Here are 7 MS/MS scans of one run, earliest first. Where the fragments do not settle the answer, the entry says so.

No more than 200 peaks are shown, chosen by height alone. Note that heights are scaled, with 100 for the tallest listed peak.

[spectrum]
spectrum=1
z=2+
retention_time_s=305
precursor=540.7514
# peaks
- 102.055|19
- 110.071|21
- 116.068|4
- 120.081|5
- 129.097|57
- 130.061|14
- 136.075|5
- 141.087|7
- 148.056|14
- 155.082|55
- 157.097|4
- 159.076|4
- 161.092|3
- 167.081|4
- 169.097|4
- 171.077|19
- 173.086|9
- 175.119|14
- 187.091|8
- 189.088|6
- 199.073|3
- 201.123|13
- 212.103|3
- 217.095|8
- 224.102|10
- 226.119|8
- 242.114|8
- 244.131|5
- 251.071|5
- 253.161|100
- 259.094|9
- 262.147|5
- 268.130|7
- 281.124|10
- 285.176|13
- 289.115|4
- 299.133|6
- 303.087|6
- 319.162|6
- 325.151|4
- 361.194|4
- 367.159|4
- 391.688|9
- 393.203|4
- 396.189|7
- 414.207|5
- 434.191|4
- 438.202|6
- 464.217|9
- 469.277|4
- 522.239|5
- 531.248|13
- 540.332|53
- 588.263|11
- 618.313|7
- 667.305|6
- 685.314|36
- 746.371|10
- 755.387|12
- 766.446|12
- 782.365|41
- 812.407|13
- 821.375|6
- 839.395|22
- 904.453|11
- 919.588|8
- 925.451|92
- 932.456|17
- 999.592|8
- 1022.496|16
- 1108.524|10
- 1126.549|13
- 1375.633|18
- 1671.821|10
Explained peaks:
155.082 b2
224.102 b3-H2O
242.114 b3
244.131 y2-H2O
281.124 b4-H2O
299.133 b4
319.162 y3
391.688 y8^2+
396.189 b5
434.191 y4
464.217 int. PPGPD
531.248 y5
588.263 y6
667.305 y7-H2O
685.314 y7
782.365 y8
821.375 y9-H2O
839.395 y9
Peptide call: GPSGPPGPDGN(deam)K
P(correct): 95%

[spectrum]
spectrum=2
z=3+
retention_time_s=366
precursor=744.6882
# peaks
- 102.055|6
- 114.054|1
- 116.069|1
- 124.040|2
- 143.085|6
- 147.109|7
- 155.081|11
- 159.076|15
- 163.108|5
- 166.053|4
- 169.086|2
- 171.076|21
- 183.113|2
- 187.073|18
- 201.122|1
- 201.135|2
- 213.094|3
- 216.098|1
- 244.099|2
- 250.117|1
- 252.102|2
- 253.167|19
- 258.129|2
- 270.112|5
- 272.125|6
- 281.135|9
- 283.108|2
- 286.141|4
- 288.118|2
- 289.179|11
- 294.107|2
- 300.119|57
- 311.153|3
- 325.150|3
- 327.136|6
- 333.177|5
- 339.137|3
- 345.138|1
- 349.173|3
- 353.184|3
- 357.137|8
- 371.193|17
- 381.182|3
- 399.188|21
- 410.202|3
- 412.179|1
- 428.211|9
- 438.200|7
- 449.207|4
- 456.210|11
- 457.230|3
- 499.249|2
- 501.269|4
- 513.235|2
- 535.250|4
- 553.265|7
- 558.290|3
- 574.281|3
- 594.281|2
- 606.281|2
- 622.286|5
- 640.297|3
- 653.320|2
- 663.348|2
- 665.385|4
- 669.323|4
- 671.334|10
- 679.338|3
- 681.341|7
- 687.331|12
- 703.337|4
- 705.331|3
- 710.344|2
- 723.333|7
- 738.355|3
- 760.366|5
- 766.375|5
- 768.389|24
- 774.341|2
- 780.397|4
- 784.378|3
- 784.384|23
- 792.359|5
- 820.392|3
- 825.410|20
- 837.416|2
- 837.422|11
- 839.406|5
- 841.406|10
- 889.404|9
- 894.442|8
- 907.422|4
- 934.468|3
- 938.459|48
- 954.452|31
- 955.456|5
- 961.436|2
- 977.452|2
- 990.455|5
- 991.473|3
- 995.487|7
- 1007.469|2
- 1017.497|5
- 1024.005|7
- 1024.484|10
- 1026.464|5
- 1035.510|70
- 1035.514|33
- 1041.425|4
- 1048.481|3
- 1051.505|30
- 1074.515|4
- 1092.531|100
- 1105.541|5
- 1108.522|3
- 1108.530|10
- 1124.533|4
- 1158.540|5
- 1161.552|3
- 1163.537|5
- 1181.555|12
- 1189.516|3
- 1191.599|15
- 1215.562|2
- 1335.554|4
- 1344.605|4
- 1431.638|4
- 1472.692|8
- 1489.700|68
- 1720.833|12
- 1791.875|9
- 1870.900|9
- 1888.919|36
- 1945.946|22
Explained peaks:
102.055 imm. E
159.076 a2
187.073 b2
270.112 b3-H2O
286.141 int. GEV
288.118 b3
300.119 int. P(ox)GE
325.150 int. GPP(ox)G
333.177 y3
345.138 b4
399.188 int. P(ox)GEV
456.210 int. P(ox)GEVG
501.269 y5
513.235 b6
553.265 int. P(ox)GEVGP
558.290 y6
653.320 y7-H2O
671.334 y7
687.331 b15-H2O^2+
766.375 y8-H2O
784.384 y8
839.406 b9
841.406 y9
954.452 y10
955.456 y10 13C
1051.505 y11
1108.530 y12
1124.533 b12
1163.537 b13-H2O
1181.555 b13
1431.638 b16-NH3
1870.900 y20-NH3
Peptide call: GETGPAGRP(ox)GEVGPP(ox)GP(ox)P(ox)GPAGEK
P(correct): 20%
Competing matches: GETGPAGRP(ox)GEVGPP(ox)GPP(ox)GP(ox)AGEK [5%]; GETGPAGRP(ox)GEVGP(ox)P(ox)GPP(ox)GPAGEK [5%]

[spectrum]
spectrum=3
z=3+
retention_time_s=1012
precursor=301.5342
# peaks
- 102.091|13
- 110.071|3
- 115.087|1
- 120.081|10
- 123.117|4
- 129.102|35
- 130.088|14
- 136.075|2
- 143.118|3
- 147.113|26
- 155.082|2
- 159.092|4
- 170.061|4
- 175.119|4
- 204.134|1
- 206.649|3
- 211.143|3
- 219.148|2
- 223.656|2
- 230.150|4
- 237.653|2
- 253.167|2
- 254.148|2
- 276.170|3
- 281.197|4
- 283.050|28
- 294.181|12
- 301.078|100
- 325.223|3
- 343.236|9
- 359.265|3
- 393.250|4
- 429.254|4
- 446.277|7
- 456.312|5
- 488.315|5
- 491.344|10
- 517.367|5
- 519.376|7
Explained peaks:
120.081 imm. F
129.102 y1-H2O
130.088 y1-NH3
147.113 y1
276.170 b2
359.265 y3
429.254 b4-NH3
446.277 b4
456.312 y4
Peptide call: KFLGPIVK as its M+1 isotope
P(correct): 95%

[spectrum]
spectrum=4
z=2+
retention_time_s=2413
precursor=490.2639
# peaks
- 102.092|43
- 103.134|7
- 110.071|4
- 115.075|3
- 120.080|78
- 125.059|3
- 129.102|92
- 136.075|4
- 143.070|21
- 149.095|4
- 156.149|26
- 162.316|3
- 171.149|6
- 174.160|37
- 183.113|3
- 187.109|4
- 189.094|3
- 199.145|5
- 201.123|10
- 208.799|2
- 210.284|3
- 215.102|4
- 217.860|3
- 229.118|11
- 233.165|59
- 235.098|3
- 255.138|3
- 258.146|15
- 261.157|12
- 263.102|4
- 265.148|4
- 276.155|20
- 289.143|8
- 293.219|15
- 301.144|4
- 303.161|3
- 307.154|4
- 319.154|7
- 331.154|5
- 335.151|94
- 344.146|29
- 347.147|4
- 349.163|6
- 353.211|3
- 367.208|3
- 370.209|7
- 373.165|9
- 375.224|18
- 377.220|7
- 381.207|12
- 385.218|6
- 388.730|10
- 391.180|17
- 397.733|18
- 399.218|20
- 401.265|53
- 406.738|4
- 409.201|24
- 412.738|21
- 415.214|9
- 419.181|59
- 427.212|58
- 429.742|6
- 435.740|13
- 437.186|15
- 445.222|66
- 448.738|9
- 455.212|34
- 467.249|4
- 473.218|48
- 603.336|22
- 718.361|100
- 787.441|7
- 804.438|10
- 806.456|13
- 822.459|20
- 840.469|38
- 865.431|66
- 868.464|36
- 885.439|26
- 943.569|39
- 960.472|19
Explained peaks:
120.080 imm. F
129.102 y1-H2O
233.165 a2
258.146 y2-H2O
261.157 b2
276.155 y2
344.146 int. DLD
375.224 y3
473.218 y4-NH3
603.336 y5
718.361 y6
865.431 y7
Peptide call: LFDLDVEK as its M+1 isotope
P(correct): 98%

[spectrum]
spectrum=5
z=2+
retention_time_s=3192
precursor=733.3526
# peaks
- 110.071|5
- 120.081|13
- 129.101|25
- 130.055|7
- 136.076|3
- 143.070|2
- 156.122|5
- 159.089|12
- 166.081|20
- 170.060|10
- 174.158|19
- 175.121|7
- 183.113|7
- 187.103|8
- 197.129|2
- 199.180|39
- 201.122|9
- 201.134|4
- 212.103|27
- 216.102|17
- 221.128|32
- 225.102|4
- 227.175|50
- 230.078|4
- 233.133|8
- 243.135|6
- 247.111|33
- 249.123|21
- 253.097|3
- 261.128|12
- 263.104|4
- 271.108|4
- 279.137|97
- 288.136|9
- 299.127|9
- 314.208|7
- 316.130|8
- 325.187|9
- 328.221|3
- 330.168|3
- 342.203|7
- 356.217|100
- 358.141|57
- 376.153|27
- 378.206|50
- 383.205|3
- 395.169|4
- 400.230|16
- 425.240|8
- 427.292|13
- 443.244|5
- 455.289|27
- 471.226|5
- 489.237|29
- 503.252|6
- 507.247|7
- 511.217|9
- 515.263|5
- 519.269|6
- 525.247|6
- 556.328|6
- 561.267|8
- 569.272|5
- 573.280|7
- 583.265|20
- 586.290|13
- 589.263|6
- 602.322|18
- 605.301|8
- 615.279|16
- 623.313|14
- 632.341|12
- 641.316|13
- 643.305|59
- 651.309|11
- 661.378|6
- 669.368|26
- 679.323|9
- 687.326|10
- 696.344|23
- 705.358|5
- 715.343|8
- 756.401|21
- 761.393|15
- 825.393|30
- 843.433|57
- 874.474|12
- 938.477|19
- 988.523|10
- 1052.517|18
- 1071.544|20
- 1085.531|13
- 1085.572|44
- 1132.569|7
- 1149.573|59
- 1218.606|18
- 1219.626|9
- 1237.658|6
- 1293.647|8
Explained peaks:
120.081 imm. F
159.089 imm. W
175.121 y1
288.136 a2
316.130 b2
395.169 b3-H2O
519.269 y4-CH4SO
583.265 y4
679.323 y5-NH3
696.344 y5
761.393 y6-CH4SO
825.393 y6
874.474 y7-CH4SO
938.477 y7
988.523 y8-CH4SO
1052.517 y8
1085.572 y9-CH4SO
1149.573 y9
Peptide call: WEPNLELFM(ox)NR as its M+1 isotope
P(correct): 90%

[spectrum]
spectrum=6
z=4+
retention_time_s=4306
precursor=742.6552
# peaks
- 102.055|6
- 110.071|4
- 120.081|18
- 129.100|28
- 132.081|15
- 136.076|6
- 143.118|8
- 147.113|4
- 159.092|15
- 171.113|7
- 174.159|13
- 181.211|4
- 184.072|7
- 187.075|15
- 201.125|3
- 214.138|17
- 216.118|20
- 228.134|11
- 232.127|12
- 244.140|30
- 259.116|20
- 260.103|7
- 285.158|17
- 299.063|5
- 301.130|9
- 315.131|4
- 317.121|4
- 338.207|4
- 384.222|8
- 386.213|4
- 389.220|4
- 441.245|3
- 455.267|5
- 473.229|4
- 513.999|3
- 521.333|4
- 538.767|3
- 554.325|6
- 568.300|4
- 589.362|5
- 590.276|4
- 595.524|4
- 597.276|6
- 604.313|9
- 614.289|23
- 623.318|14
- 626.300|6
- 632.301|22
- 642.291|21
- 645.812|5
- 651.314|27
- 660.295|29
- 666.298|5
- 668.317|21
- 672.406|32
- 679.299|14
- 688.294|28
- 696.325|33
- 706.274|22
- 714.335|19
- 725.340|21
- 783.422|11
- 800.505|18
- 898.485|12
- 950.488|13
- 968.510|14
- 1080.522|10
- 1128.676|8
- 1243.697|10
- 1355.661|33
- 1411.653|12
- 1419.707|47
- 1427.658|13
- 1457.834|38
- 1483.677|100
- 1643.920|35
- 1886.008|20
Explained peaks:
102.055 imm. E
159.092 imm. W
338.207 b3-NH3
521.333 y10^2+
672.406 y6
783.422 b7
800.505 y7
950.488 b9-H2O
968.510 b9
1128.676 y11
1243.697 y12
1457.834 y14
1643.920 y15
1886.008 y17
Peptide call: QIIIDAENALNQWTLDSAAVKPSLSIR as its M+1 isotope
P(correct): 90%

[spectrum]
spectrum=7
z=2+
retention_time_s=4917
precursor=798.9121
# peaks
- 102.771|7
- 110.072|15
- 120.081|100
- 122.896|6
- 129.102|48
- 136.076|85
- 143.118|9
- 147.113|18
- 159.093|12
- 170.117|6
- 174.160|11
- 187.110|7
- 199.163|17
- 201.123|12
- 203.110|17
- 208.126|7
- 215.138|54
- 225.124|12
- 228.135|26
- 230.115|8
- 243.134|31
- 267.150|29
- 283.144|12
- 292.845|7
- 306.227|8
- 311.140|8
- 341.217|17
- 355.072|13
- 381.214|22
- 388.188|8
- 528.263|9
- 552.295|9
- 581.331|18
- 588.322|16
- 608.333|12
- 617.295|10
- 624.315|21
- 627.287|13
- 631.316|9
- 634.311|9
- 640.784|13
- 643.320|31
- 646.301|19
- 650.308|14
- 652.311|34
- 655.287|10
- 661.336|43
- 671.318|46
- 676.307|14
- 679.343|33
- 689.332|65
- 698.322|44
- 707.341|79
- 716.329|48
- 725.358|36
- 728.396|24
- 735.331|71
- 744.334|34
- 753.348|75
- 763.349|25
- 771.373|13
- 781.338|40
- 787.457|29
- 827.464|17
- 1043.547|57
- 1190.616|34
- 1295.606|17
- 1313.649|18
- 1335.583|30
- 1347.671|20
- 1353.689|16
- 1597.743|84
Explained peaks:
120.081 imm. F
129.102 y1-H2O
136.076 imm. Y
147.113 y1
215.138 a2
225.124 b2-H2O
243.134 b2
381.214 y3
388.188 b3-H2O
581.331 y5
725.358 y12-NH3^2+
728.396 y6
827.464 y7
1043.547 y9
1190.616 y10
1353.689 y11
Peptide call: ELYFSEVFSISFK as its M+1 isotope
P(correct): 90%

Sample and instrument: The peptides result from digestion with trypsin.